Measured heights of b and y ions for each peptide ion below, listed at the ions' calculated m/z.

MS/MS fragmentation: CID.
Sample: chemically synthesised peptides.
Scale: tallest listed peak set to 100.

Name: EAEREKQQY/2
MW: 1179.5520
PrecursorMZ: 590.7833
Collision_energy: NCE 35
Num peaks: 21
182.081 49 y1
201.087 26 b2
308.140 4 b5(2+)
310.140 15 y2
330.130 38 b3
348.172 17 y5(2+)
372.188 11 b6(2+)
426.222 11 y6(2+)
436.217 29 b7(2+)
438.198 11 y3
490.743 100 y7(2+)
526.262 18 y8(2+)
566.293 22 y4
615.273 8 b5
695.336 12 y5
743.368 18 b6
851.437 5 y6
871.427 81 b7
980.480 5 y7
999.485 31 b8
1051.517 3 y8

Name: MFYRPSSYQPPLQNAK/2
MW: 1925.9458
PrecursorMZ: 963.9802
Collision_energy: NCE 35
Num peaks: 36
279.116 1 b2
332.193 2 y3
442.180 2 b3
448.253 1 y8(2+)
460.251 3 y4
573.301 1 y10(2+)
573.336 1 y5
598.281 9 b4
629.290 1 b10(2+)
665.344 1 y12(2+)
670.388 8 y6
677.816 2 b11(2+)
695.333 1 b5
743.394 2 y13(2+)
767.441 73 y7
782.365 3 b6
798.387 2 b13(2+)
824.926 3 y14(2+)
855.409 3 b14(2+)
869.397 3 b7
890.927 11 b15(2+)
895.500 1 y8
898.460 2 y15(2+)
1032.461 9 b8
1058.563 1 y9
1145.595 2 y10
1160.519 100 b9
1232.627 1 y11
1257.572 7 b10
1329.680 11 y12
1354.625 1 b11
1467.709 9 b12
1595.767 6 b13
1648.844 1 y14
1709.810 2 b14
1780.848 2 b15

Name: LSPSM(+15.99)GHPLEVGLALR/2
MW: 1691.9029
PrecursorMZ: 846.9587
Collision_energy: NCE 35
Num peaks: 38
288.203 1 y2
298.176 1 b3
359.240 1 y3
385.208 1 b4
412.192 1 b8(2+)
468.734 1 b9(2+)
472.324 1 y4
484.300 1 y9(2+)
529.346 7 y5
532.244 1 b5
533.255 1 b10(2+)
552.830 1 y10(2+)
581.341 3 y11(2+)
589.265 1 b6
628.414 9 y6
654.858 4 y12(2+)
698.374 5 y13(2+)
703.361 2 b14(2+)
726.324 17 b7
746.901 100 y14(2+)
757.457 7 y7
759.903 1 b15(2+)
790.417 8 y15(2+)
823.377 2 b8
870.541 2 y8
936.461 2 b9
967.594 61 y9
1065.503 5 b10
1104.652 6 y10
1161.674 9 y11
1164.572 7 b11
1221.593 1 b12
1308.709 1 y12
1334.677 2 b13
1395.741 2 y13
1405.714 2 b14
1492.794 1 y14
1518.798 2 b15

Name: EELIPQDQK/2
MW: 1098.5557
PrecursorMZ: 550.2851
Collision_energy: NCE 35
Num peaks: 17
259.092 2 b2
275.171 2 y2
308.158 1 y5(2+)
364.701 1 y6(2+)
372.177 7 b3
390.198 1 y3
421.243 1 y7(2+)
485.261 16 b4
518.257 5 y4
582.313 1 b5
615.310 100 y5
710.372 1 b6
728.394 6 y6
825.399 3 b7
841.478 5 y7
953.457 2 b8
970.520 1 y8